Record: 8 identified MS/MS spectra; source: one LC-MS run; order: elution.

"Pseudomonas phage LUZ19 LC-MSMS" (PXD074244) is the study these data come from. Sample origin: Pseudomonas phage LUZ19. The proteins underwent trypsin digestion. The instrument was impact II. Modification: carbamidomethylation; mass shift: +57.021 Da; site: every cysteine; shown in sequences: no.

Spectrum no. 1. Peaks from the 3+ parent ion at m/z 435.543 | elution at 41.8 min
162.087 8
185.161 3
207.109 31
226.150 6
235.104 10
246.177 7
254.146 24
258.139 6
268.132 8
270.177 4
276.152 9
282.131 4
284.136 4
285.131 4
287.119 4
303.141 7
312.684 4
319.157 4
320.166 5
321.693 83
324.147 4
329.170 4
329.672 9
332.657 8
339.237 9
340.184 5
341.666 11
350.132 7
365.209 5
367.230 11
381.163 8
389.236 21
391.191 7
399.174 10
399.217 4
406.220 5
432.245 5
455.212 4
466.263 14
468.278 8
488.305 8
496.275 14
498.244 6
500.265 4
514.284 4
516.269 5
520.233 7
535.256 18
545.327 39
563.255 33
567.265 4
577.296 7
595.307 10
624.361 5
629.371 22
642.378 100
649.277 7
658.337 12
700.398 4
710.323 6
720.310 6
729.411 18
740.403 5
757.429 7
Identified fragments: 246.177: y2 +VK; 466.263: y4 +GY; 595.307: y5 +E; 563.255: b4; 282.131: b4^2; 710.323: b5 +F; 577.296: y5-H2O; 303.141: b2-NH3; 406.220: a3; 535.256: a4
First choice: YRNEFEGYVK (0.90)
Monoisotopic mass: 1303.6197 Da | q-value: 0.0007

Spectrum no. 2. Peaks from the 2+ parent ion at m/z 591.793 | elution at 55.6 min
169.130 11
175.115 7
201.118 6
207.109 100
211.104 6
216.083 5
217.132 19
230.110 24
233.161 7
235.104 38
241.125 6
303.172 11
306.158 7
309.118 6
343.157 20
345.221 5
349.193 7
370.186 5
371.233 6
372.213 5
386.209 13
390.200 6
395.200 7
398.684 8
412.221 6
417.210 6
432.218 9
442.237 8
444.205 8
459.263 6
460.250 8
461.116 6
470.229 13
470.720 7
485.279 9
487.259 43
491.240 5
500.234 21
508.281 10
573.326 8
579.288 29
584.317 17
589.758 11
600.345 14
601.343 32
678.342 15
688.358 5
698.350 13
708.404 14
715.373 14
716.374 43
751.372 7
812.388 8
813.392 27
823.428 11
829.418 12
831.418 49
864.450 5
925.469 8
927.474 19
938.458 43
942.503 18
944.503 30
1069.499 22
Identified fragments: 395.200: y3 +YGR; 508.281: y4 +L; 708.404: y6 +SL; 823.428: y7 +D; 412.221: y7^2; 938.458: y8 +D; 1069.499: y9 +M
First choice: IMDDSLLYGR (0.90)
Monoisotopic mass: 1181.5751 Da | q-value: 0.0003

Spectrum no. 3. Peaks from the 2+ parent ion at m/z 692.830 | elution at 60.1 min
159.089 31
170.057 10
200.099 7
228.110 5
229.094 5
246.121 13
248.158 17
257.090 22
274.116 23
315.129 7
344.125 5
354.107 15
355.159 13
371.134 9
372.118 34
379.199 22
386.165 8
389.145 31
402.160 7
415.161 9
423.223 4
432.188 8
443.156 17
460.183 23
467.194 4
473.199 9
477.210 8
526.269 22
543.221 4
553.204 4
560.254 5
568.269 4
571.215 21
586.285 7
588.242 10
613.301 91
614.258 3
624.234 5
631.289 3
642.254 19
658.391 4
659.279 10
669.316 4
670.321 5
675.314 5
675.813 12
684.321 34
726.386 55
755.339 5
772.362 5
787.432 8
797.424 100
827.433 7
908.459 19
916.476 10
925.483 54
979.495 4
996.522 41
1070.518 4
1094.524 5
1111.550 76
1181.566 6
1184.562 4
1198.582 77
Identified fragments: 248.158: y2 +TK; 379.199: y3 +M; 526.269: y4 +F; 613.301: y5 +S; 726.386: y6 +I; 797.424: y7 +A; 925.483: y8 +Q; 996.522: y9 +A; 1111.550: y10 +D; 1198.582: y11 +S; 274.116: b2 +WS; 389.145: b3 +D; 460.183: b4 +A; 588.242: b5 +Q; 659.279: b6 +A; 772.362: b7 +I; 908.459: y8-NH3; 979.495: y9-NH3; 1094.524: y10-NH3; 371.134: b3-H2O; 571.215: b5-NH3; 642.254: b6-NH3; 755.339: b7-NH3; 159.089: a1; 246.121: a2; 432.188: a4; 684.321: precursor-NH3^2; 315.129: int. DAQ; 386.165: int. DAQA; 402.160: int. SDAQ; 467.194: int. SFMT
First choice: WSDAQAISFMTK (0.99)
Monoisotopic mass: 1383.6493 Da | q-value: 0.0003

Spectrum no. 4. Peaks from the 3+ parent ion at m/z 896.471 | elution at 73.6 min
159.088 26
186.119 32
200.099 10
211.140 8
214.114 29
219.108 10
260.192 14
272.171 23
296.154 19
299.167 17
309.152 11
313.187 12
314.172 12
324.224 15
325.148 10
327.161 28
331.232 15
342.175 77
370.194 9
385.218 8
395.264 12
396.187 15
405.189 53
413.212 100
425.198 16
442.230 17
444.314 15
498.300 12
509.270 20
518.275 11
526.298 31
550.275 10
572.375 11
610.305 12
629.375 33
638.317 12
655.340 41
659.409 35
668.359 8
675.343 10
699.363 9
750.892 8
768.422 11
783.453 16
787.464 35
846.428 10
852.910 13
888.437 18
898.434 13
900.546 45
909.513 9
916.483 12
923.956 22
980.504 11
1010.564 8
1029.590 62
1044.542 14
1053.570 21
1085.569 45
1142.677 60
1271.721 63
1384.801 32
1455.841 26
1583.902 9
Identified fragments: 675.343: y5; 916.483: y8 +GLA; 1044.542: y9 +Q; 852.910: y16^2; 888.437: y17^2 +A; 923.956: y18^2 +A; 980.504: y19^2 +L; 1085.569: y21^2 +PL; 405.189: b3 +AFW; 518.275: b4 +L; 1053.570: y21-CH4SO^2
First choice: AFWLPLLAAGGM[Oxidation]SALQQGLANKEER (0.90)
Monoisotopic mass: 2686.3901 Da | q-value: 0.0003

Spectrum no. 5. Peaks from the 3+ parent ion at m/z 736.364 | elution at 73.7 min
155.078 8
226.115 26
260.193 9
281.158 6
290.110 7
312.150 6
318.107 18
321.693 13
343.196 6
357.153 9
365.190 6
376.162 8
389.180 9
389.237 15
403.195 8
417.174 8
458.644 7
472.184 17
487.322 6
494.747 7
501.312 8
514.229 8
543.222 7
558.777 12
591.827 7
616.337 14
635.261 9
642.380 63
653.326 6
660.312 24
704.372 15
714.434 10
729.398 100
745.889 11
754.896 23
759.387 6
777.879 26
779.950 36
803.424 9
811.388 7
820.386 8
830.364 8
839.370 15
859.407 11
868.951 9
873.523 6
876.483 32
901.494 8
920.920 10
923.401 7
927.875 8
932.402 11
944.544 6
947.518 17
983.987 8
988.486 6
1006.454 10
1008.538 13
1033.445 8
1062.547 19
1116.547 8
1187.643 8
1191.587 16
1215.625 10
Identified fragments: 501.312: y5; 616.337: y6 +D; 777.879: y14^2; 859.407: y15^2 +Y; 343.196: b4; 653.326: b6 +FY
First choice: GTLAFYPDSPDLQWDGLGVR (0.90)
Monoisotopic mass: 2206.0695 Da | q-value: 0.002

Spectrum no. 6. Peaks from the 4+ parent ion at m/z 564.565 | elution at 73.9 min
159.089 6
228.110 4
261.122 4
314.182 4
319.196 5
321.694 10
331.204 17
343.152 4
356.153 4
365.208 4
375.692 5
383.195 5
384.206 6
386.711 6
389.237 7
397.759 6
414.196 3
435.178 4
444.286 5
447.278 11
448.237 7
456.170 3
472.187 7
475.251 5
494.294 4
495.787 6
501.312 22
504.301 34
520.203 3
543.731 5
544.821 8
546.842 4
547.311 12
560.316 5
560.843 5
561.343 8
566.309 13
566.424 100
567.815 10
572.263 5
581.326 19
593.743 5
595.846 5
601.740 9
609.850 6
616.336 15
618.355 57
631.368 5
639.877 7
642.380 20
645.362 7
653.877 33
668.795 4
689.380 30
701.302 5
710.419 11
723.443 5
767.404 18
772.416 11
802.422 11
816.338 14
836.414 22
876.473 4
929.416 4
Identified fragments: 319.196: y3 +TAK; 448.237: y4 +E; 547.311: y5 +V; 618.355: y6 +A; 689.380: y7 +A; 836.414: y8 +M[Oxidation]; 475.251: y9^2 +L; 723.443: b6; 447.278: b8^2 +VA; 504.301: b9^2 +N; 560.843: b10^2 +L; 653.877: b12^2 +DA; 710.419: b13^2 +L; 772.416: y8-CH4SO; 495.787: b9-NH3^2; 609.850: b11-NH3^2; 645.362: b12-NH3^2; 560.316: precursor-NH3^4; 414.196: int. ANLD
First choice: KVRPELVANLDALM[Oxidation]AAVETAK (0.99)
Monoisotopic mass: 2254.2355 Da | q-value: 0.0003

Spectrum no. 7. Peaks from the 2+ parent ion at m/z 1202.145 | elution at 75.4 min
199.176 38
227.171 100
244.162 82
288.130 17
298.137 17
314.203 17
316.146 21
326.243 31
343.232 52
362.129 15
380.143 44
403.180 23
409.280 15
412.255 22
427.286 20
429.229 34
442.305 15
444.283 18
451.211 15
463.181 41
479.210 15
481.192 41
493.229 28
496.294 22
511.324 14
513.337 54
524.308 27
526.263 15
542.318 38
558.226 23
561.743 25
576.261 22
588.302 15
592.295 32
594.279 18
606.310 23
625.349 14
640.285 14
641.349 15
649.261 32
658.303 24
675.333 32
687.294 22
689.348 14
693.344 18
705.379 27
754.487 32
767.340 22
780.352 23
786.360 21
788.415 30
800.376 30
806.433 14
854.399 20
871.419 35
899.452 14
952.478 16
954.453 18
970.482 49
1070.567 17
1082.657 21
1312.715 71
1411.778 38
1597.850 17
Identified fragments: 244.162: y2 +PK; 343.232: y3 +V; 442.305: y4 +V; 513.337: y5 +A; 754.487: y7 +QL; 1082.657: y10 +TNI; 1312.715: y12 +DD; 1411.778: y13 +V; 1597.850: y14 +W; 326.243: b3 +ILV; 427.286: b4 +T; 542.318: b5 +D; 705.379: b6 +Y; 806.433: b7 +T; 409.280: b4-H2O; 524.308: b5-H2O; 788.415: b7-H2O; 380.143: int. TDY; 412.255: int. QLAV; 479.210: int. VTDY; 481.192: int. TDYT
First choice: ILVTDYTWVDDTNIQLAVVPK (0.99)
Monoisotopic mass: 2402.2733 Da | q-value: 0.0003

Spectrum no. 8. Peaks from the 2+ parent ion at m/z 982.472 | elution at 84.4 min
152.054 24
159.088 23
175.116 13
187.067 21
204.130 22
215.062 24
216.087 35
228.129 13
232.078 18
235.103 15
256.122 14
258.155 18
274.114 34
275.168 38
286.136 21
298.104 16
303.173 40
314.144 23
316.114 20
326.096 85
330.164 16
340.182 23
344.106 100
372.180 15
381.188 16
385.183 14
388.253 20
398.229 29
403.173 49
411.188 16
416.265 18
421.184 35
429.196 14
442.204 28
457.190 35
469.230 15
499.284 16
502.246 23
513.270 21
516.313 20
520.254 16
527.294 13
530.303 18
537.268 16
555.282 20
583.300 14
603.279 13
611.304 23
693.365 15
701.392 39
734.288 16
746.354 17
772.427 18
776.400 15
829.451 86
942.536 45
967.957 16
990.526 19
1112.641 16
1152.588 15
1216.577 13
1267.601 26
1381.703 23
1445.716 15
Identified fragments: 175.116: y1 +R; 303.173: y3 +GA; 416.265: y4 +I; 530.303: y5 +N; 693.365: y6 +Y; 1216.577: y10; 421.184: b3 +FSW; 520.254: b4 +V; 513.270: y5-NH3; 776.400: y7-CH4SO; 1267.601: y11-CH4SO; 403.173: b3-H2O; 502.246: b4-H2O
First choice: FSWVLDTFQM[Oxidation]YNIGAR (0.99)
Monoisotopic mass: 1962.9298 Da | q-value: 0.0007